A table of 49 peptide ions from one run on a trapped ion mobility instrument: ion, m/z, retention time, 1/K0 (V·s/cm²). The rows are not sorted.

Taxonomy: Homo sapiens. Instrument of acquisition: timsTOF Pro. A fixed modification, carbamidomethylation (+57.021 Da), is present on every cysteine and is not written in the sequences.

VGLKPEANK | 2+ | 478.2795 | 14.2 min | 0.867
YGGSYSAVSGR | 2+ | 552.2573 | 25.2 min | 0.878
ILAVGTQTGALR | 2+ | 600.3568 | 45.6 min | 0.913
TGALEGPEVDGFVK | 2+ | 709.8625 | 56.9 min | 0.992
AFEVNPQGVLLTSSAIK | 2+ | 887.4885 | 76.3 min | 1.134
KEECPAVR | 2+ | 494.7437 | 2.0 min | 0.795
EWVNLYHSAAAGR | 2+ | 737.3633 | 45.1 min | 1.050
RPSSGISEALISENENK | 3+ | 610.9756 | 39.2 min | 0.919
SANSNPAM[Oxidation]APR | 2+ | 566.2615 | 14.0 min | 0.852
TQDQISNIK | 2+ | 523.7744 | 23.8 min | 0.864
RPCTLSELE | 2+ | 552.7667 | 37.3 min | 0.861
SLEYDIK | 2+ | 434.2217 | 35.7 min | 0.796
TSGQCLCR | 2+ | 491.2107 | 7.9 min | 0.812
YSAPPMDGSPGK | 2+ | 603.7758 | 30.9 min | 0.900
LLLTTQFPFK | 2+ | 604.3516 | 78.6 min | 0.920
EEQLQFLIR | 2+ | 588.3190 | 64.7 min | 0.907
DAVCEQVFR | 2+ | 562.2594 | 41.9 min | 0.869
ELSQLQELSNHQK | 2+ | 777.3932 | 37.6 min | 1.080
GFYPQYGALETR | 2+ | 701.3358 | 54.9 min | 0.986
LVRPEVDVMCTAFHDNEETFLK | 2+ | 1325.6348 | 71.7 min | 1.334
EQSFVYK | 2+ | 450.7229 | 28.4 min | 0.814
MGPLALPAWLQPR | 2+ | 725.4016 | 91.5 min | 1.001
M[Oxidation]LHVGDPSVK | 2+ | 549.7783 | 26.0 min | 0.870
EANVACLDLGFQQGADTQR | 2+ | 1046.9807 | 63.6 min | 1.184
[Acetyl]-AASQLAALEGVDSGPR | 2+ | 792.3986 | 74.5 min | 1.089
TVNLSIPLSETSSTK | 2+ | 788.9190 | 60.4 min | 1.065
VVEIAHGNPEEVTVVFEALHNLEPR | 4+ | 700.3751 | 92.3 min | 1.005
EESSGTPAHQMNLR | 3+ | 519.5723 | 24.8 min | 0.786
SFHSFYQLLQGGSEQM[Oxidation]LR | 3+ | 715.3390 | 70.4 min | 0.883
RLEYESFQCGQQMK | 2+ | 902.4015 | 38.7 min | 1.097
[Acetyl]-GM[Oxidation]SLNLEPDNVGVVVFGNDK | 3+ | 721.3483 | 76.8 min | 0.878
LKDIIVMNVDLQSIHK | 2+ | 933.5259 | 64.3 min | 1.225
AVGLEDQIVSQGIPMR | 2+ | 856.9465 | 69.0 min | 1.089
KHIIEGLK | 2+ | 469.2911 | 15.9 min | 0.817
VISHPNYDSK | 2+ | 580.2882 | 18.2 min | 0.933
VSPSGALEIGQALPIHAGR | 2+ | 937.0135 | 65.8 min | 1.226
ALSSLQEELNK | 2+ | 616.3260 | 44.6 min | 0.933
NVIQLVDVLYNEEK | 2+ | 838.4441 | 90.7 min | 1.080
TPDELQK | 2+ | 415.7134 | 15.6 min | 0.767
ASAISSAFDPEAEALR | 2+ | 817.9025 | 64.1 min | 1.059
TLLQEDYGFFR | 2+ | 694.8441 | 73.9 min | 1.004
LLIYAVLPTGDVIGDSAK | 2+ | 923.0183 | 90.9 min | 1.172
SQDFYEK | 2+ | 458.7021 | 21.8 min | 0.808
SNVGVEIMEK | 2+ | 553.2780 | 41.0 min | 0.876
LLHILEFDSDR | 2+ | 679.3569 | 63.0 min | 0.985
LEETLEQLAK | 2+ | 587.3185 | 49.9 min | 0.912
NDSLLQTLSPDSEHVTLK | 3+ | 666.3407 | 64.8 min | 0.907
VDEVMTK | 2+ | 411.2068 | 19.0 min | 0.768
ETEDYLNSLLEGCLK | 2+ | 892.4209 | 47.8 min | 1.091